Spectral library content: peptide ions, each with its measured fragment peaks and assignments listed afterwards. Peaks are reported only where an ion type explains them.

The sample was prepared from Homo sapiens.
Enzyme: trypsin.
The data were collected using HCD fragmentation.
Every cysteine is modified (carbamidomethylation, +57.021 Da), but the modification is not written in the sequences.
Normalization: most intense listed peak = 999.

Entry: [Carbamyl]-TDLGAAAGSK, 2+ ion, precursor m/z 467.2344
mz 74.061 intens 352 imm(T)
mz 84.081 intens 252 imm(K-17)
mz 86.097 intens 891 imm(L/I)
mz 88.040 intens 46 imm(D)
mz 101.072 intens 19 internal GA-28
mz 117.066 intens 59 a1
mz 129.066 intens 27 internal GA
mz 129.102 intens 329 y1-18
mz 130.086 intens 225 y1-17
mz 145.061 intens 169 b1
mz 147.113 intens 360 y1
mz 200.103 intens 51 internal GAA
mz 216.135 intens 18 y2-18
mz 234.145 intens 93 y2
mz 242.077 intens 463 b2-18
mz 260.088 intens 67 b2
mz 273.156 intens 18 y3-18
mz 291.166 intens 202 y3
mz 345.178 intens 55 a3
mz 362.203 intens 174 y4
mz 373.173 intens 52 b3
mz 430.197 intens 47 b4
mz 433.240 intens 200 y5
mz 501.232 intens 15 b5
mz 504.278 intens 168 y6
mz 543.289 intens 23 y7-18
mz 561.300 intens 999 y7
mz 572.271 intens 18 b6
mz 674.380 intens 182 y8
mz 789.416 intens 241 y9
Confidence: 0.99

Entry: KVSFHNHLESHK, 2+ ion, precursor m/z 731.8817
mz 110.072 intens 407 imm(H)
mz 129.102 intens 845 y1-18
mz 147.114 intens 133 y1
mz 225.099 intens 172 internal SH
mz 371.206 intens 392 y3
mz 618.299 intens 676 y10(2+)
mz 658.829 intens 508 b11(2+)
mz 667.831 intens 621 y11(2+)
mz 722.871 intens 999 precursor-18(2+)
mz 750.386 intens 231 y6
mz 864.436 intens 212 y7
mz 1001.489 intens 163 y8
mz 1092.554 intens 220 b9
mz 1093.549 intens 220 b9+i
mz 1179.582 intens 222 b10
mz 1235.579 intens 439 y10
mz 1334.648 intens 169 y11
Confidence: 0.99